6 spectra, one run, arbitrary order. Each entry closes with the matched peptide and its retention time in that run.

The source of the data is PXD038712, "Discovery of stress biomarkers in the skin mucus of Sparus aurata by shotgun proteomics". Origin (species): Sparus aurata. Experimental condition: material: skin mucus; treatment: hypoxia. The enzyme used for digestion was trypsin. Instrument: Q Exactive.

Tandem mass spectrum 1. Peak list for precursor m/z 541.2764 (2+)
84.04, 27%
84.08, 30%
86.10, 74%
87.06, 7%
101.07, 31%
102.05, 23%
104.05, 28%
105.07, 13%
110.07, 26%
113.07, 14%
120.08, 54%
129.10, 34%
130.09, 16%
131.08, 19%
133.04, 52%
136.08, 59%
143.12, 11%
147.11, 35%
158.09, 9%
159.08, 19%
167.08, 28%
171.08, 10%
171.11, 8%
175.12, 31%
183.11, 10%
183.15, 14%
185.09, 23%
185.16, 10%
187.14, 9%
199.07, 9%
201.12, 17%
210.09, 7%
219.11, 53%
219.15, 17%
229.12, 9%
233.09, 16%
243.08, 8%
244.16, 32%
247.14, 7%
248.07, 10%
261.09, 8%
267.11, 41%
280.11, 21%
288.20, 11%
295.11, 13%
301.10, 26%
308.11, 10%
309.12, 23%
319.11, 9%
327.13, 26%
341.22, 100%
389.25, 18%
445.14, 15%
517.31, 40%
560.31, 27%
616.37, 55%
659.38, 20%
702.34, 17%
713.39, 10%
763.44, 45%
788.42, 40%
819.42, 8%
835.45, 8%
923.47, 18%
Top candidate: ASC[Carbamidomethyl]FVQTLR
Assignment confidence: 99%
Annotated peaks:
* 84.04 = imm(Q-NH3)
* 86.10 = imm(L/I)
* 101.07 = imm(Q)
* 120.08 = imm(F)
* 131.08 = a2+
* 133.04 = imm(C(cam))
* 158.09 = y1-NH3+
* 159.08 = b2+
* 175.12 = y1+
* 288.20 = y2+
* 301.10 = b3-H2O+
* 319.11 = b3+
* 389.25 = y3+
* 517.31 = y4+
* 616.37 = y5+
* 763.44 = y6+
* 923.47 = y7+
Elution time: 54.1 minutes

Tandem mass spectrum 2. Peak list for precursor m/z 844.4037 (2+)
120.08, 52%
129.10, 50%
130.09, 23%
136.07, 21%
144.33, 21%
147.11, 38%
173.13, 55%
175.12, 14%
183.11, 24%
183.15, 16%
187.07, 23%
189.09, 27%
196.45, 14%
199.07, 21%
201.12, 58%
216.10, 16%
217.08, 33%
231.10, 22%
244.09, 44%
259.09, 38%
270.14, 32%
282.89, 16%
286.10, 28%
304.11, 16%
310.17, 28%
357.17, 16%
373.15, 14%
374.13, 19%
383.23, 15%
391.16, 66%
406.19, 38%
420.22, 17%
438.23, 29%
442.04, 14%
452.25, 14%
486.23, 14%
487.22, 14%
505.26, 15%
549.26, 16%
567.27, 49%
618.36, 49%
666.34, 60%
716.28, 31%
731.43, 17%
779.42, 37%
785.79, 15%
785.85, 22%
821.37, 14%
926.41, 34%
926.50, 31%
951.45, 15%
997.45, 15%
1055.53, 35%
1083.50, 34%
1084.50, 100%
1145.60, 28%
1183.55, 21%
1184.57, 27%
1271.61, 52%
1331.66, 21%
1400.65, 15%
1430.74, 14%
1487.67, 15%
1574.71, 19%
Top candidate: ISSESEEFIVEQYK
Assignment confidence: 99%
Annotated peaks:
* 120.08 = imm(F)
* 129.10 = y1-H2O+
* 130.09 = y1-NH3+
* 136.07 = imm(Y)
* 147.11 = y1+
* 173.13 = a2+
* 183.11 = b2-H2O+
* 201.12 = b2+
* 270.14 = b3-H2O+
* 286.10 = SSE-H2O internal
* 304.11 = SSE internal
* 310.17 = y2+
* 357.17 = VEQ internal
* 420.22 = y3-H2O+
* 438.23 = y3+
* 549.26 = y4-H2O+
* 567.27 = y4+
* 666.34 = y5+
* 779.42 = y6+
* 926.50 = y7+
* 1055.53 = y8+
* 1184.57 = y9+
* 1271.61 = y10+
* 1400.65 = y11+
* 1487.67 = y12+
* 1574.71 = y13+
Elution time: 89.3 minutes

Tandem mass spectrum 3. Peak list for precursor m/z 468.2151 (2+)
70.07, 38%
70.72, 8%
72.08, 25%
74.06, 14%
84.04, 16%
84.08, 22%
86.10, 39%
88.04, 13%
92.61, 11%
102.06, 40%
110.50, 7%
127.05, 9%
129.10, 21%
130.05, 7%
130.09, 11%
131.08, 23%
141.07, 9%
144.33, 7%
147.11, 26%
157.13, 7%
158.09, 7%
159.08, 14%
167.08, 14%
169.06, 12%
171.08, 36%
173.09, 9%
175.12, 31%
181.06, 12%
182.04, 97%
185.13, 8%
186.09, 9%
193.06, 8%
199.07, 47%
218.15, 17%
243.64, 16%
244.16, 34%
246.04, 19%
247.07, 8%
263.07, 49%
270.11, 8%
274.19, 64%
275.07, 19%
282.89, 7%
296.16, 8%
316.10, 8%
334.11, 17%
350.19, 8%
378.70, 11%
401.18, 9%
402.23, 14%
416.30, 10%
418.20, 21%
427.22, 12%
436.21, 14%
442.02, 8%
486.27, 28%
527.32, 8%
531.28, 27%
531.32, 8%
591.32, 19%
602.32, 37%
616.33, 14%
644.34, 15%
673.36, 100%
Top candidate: DM[Oxidation]AAINER
Assignment confidence: 99%
Annotated peaks:
* 84.04 = imm(E-H2O)
* 86.10 = imm(L/I)
* 88.04 = a1+
* 102.06 = imm(E)
* 158.09 = y1-NH3+
* 175.12 = y1+
* 199.07 = b2-CH4SO+
* 263.07 = b2+
* 270.11 = b3-CH4SO+
* 316.10 = b3-H2O+
* 334.11 = b3+
* 401.18 = y3-NH3+
* 418.20 = y3+
* 436.21 = prec-CH4SO++
* 531.28 = y4+
* 602.32 = y5+
* 673.36 = y6+
Elution time: 20.0 minutes

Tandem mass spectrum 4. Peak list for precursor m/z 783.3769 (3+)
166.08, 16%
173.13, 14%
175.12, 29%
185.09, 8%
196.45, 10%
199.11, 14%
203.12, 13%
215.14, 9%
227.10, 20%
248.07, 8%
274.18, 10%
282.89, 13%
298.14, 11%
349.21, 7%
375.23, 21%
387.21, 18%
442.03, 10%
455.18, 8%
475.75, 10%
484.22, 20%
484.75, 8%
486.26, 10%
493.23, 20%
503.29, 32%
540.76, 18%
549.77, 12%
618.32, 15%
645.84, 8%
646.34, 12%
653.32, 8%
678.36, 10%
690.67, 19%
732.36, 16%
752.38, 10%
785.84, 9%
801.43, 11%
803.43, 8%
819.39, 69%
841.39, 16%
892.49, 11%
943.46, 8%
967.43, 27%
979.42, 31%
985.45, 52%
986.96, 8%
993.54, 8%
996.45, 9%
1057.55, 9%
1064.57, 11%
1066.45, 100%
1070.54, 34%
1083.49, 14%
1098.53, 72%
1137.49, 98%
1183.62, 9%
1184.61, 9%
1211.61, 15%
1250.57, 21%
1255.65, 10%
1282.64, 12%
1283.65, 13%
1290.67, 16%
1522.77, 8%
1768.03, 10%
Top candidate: MVRPNQDGSLIASC[Carbamidomethyl]SNDQTVR
Assignment confidence: 99%
Annotated peaks:
* 175.12 = y1+
* 203.12 = a2+
* 248.07 = SC[Carbamidomethyl] internal
* 274.18 = y2+
* 375.23 = y3+
* 387.21 = b3+
* 455.18 = PNQD internal
* 484.22 = b9-H2O++
* 486.26 = y4-NH3+
* 493.23 = b9++
* 503.29 = y4+
* 540.76 = b10-H2O++
* 549.77 = b10++
* 618.32 = y5+
* 732.36 = y6+
* 819.39 = y7+
* 841.39 = b7+
* 967.43 = b9-H2O+
* 979.42 = y8+
* 985.45 = b9+
* 1066.45 = y9+
* 1070.54 = a10+
* 1098.53 = b10+
* 1137.49 = y10+
* 1183.62 = a11+
* 1184.61 = a11+ isotope
* 1211.61 = b11+
* 1250.57 = y11+
* 1282.64 = b12+
* 1283.65 = b12+ isotope
Elution time: 58.1 minutes

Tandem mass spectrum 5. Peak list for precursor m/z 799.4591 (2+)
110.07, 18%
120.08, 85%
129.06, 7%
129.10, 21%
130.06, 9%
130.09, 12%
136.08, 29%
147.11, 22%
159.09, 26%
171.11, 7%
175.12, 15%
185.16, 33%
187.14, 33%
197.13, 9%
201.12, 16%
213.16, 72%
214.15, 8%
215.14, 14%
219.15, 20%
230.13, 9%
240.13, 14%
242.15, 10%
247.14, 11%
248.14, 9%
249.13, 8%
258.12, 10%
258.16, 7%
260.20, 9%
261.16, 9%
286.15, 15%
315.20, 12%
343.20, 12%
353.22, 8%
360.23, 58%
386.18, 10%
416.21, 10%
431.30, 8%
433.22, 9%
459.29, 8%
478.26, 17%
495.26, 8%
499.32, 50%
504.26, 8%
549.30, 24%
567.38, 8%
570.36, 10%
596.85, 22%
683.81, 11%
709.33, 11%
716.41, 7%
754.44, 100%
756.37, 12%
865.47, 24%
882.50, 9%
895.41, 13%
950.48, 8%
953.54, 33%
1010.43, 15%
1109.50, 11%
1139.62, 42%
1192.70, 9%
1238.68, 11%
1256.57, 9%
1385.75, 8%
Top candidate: VLFVWAQPSAPAALK
Assignment confidence: 99%
Annotated peaks:
* 120.08 = imm(F)
* 129.10 = y1-H2O+
* 130.09 = y1-NH3+
* 147.11 = y1+
* 159.09 = imm(W)
* 185.16 = a2+
* 213.16 = b2+
* 219.15 = FV-CO internal
* 230.13 = WA-CO internal
* 240.13 = APA internal
* 247.14 = FV internal
* 258.12 = WA internal
* 258.16 = VW-CO internal
* 260.20 = y2+
* 261.16 = LF internal
* 286.15 = VW internal
* 353.22 = PAAL internal
* 360.23 = b3+
* 386.18 = WAQ internal
* 431.30 = a4+
* 433.22 = FVW internal
* 459.29 = b4+
* 495.26 = PSAPAA internal
* 499.32 = y5+
* 504.26 = FVWA internal
* 570.36 = y6+
* 716.41 = b6+
* 754.44 = y8+
* 865.47 = y9-NH3+
* 882.50 = y9+
* 953.54 = y10+
* 1139.62 = y11+
* 1238.68 = y12+
* 1385.75 = y13+
Elution time: 134.3 minutes

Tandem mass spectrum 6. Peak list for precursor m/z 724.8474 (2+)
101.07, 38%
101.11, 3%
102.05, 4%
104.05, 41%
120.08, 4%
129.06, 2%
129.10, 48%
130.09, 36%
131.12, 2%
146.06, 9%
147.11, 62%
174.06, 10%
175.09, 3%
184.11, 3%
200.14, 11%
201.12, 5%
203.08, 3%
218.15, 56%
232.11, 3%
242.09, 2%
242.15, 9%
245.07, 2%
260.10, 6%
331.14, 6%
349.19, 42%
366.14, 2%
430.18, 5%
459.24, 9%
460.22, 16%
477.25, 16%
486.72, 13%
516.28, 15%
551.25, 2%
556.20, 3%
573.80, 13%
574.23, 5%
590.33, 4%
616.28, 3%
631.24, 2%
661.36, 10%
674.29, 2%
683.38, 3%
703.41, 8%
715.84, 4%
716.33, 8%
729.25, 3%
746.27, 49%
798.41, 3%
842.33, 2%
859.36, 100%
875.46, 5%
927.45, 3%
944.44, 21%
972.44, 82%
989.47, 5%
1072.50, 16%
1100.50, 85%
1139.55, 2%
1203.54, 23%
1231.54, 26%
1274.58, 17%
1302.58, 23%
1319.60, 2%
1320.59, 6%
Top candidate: [Acetyl]-MEDRGDLIQMAK
Assignment confidence: 99%
Annotated peaks:
* 101.07 = imm(Q)
* 101.11 = imm(K)
* 102.05 = imm(E)
* 104.05 = imm(M)
* 129.10 = y1-H2O+
* 130.09 = y1-NH3+
* 146.06 = a1+
* 147.11 = y1+
* 174.06 = b1+
* 175.09 = MA-CO internal
* 200.14 = y2-H2O+
* 201.12 = y2-NH3+
* 203.08 = MA internal
* 218.15 = y2+
* 232.11 = QM-CO internal
* 242.15 = IQ internal
* 245.07 = ED internal
* 260.10 = QM internal
* 331.14 = QMA internal
* 349.19 = y3+
* 430.18 = b7++
* 459.24 = y4-H2O+
* 460.22 = y4-NH3+
* 477.25 = y4+
* 486.72 = b8++
* 516.28 = y9++
* 573.80 = y10++
* 574.23 = b4+
* 590.33 = y5+
* 616.28 = b10++
* 631.24 = b5+
* 703.41 = y6+
* 715.84 = prec-H2O++
* 716.33 = prec-NH3++
* 729.25 = b6-NH3+
* 746.27 = b6+
* 842.33 = b7-NH3+
* 859.36 = b7+
* 875.46 = y8+
* 944.44 = a8+
* 972.44 = b8+
* 1072.50 = a9+
* 1100.50 = b9+
* 1203.54 = a10+
* 1231.54 = b10+
* 1274.58 = a11+
* 1302.58 = b11+
Elution time: 89.7 minutes